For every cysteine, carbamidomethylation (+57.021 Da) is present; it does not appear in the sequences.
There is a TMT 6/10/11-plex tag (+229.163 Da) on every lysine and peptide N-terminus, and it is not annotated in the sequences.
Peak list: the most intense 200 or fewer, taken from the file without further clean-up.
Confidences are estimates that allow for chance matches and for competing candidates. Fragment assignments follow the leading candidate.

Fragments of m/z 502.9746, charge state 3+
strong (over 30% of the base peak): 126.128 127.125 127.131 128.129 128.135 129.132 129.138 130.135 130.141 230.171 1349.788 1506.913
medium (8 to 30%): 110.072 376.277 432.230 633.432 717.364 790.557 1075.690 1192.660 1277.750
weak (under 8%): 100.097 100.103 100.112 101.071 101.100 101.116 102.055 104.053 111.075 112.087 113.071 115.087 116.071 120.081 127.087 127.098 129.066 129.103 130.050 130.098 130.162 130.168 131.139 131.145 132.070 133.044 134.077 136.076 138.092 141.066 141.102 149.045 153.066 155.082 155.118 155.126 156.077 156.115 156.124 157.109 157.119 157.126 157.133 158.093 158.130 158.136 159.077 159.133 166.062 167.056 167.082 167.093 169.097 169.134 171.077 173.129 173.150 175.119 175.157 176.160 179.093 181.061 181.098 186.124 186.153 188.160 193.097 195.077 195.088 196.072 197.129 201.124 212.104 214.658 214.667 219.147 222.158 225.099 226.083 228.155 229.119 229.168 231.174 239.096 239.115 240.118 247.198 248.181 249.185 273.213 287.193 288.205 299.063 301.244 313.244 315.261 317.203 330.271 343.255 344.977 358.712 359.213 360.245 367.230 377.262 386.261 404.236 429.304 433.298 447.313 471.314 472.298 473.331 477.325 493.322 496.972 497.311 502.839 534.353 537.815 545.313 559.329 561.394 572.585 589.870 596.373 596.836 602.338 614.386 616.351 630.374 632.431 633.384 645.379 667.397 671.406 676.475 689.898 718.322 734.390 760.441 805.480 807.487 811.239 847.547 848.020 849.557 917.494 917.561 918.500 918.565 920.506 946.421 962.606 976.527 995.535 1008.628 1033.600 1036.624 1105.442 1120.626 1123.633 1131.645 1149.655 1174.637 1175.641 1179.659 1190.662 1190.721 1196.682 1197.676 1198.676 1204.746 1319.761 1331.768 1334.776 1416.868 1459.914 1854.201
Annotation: 129.132 is tag reporter; 130.135 is tag reporter; 130.141 is tag reporter; 128.129 is tag reporter; 1506.913 is p; 128.135 is tag reporter; 127.125 is tag reporter; 230.171 is tag ion; 127.131 is tag reporter; 129.138 is tag reporter; 126.128 is tag reporter; 790.557 is y3; 432.230 is b2; 1075.690 is y6; 376.277 is y1; 717.364 is b5; 433.298 is y2; 962.606 is y5; 231.174 is tag ion+i; 131.139 is tag reporter; 317.203 is b1; 131.145 is tag reporter; 545.313 is b3; 1190.721 is y7; 404.236 is a2; 496.972 is p-H2O^3; 602.338 is b4; 497.311 is p-H2O^3+i; 1131.645 is b7; 537.815 is b6^2
Call: SDIGDKGK [99%]
Mods: only the fixed ones
Monoisotopic mass: 1505.9022 Da
Matched intensity: 69%
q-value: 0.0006
Protein match: Calcium uptake protein 1, mitochondrial (MICU1, Q9BPX6)
Residues: 68-75
Taxon: Homo sapiens

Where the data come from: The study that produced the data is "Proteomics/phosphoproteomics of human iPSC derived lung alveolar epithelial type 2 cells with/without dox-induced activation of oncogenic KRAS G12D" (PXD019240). Organism(s): Homo sapiens. Tryptic digestion, TMT 10-plex labelling of eight samples, pooling, basic reversed-phase HPLC into 12 fractions; each fraction analysed directly for proteome and after phosphopeptide enrichment; HCD on Q Exactive HF-X; MaxQuant/Andromeda peak lists. The sample: strain: iPSC line with NKX2-1 GFP and SFTPC tdTomato reporters; material: iPSC-derived alveolar epithelial type 2 cells; genotype: doxycycline-inducible KRAS G12D in AAVS1; extract: whole proteome; tmt mix: doxycycline vs vehicle. The protein sample was treated with trypsin for digestion. Spectra were acquired on Q Exactive HF-X. Charge deconvolution was applied to those fragments whose charge was readable.